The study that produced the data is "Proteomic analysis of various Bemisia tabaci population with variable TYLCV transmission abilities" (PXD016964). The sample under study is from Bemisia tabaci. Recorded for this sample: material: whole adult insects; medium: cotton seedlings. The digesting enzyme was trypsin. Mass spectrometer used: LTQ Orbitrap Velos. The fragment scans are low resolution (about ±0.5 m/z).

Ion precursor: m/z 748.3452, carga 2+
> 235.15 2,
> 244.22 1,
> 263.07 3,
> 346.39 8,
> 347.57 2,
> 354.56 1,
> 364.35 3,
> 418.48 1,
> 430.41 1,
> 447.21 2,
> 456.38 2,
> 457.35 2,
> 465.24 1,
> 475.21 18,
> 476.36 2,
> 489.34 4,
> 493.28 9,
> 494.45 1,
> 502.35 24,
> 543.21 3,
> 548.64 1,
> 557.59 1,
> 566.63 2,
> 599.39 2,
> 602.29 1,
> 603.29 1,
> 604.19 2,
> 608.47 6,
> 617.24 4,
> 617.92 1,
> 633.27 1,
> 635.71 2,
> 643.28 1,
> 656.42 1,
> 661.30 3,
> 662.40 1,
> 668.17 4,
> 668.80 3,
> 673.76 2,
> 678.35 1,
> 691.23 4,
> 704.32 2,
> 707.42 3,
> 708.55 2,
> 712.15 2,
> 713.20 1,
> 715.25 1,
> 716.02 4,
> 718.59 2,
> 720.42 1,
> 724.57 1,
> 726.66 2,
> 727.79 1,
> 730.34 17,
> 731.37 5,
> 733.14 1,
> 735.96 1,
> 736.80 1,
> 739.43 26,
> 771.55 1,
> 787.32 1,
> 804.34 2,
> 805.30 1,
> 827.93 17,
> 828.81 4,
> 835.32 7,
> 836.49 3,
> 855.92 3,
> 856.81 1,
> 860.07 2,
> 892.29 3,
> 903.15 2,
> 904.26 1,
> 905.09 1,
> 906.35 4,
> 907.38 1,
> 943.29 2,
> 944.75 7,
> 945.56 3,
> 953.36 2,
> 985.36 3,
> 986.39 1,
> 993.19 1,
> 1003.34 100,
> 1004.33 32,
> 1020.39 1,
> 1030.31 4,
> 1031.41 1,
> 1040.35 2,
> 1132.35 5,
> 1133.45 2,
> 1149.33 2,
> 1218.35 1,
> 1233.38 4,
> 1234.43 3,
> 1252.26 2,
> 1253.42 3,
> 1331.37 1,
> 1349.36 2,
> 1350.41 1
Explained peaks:
ion	m/z
y5	489.34
y6 +D	604.19
y7 +S	691.23
y9 +SG	835.32
y10 +A	906.35
y11 +P	1003.34
y11^2	502.35
y12^2 +E	566.63
y13 +T	1233.38
y13^2	617.24
b2 +C(+45.99)L	263.07
b6	661.30
b9 +SGS	892.29
y11-H2O	985.36
b4-H2O	475.21
a2	235.15
b4 or y11-H2O^2	493.28
y8-H2O or b7-H2O	730.34
parent-H2O^2	739.43
b4-H2O M+1	476.36
b6 M+1	662.40
y9 M+1	836.49
y10 M+1	907.38
y11 M+1	1004.33
y13 M+1	1234.43
Interpretation: C(+45.99)LTEPASGSDAASIK
Conf.: high
PTMs: methylthio (MMTS) blocking on C1; Chemical formula: C60H102N16O24S2; Monoisotopic mass: 1494.6694 Da; Bond coverage: 8 of 14; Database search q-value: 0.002; Source protein: Very long-chain specific acyl-CoA dehydrogenase, mitochondrial (BEMITA_LOCUS10862, A0A9P0ADV2); Neutral mass: 1494.676 Da; Peptide ends: one end was not made by the enzyme